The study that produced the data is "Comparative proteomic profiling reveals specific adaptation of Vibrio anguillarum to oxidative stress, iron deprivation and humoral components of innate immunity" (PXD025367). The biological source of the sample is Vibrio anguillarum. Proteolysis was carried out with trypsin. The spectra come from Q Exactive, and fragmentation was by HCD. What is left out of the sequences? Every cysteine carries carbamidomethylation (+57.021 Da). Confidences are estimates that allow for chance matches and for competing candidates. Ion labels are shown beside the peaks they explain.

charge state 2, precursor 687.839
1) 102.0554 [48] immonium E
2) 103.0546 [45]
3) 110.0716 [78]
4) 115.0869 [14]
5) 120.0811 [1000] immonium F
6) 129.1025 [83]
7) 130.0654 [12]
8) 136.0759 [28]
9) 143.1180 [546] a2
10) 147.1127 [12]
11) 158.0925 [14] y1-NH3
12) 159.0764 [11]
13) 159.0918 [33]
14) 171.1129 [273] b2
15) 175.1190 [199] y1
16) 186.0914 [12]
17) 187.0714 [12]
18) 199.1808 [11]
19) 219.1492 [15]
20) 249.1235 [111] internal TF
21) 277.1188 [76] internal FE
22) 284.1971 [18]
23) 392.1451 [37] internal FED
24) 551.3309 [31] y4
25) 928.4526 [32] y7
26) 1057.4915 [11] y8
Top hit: AVFEDFDTFKR (confident)
Modifications: none; Elemental formula: C64H91N15O19; Theoretical neutral mass: 1373.6616 Da; Explained intensity: 86%; Observed mass: 1373.663 Da; Order not fixed by the main ion series: A1-V2, D5-D7, T8-K10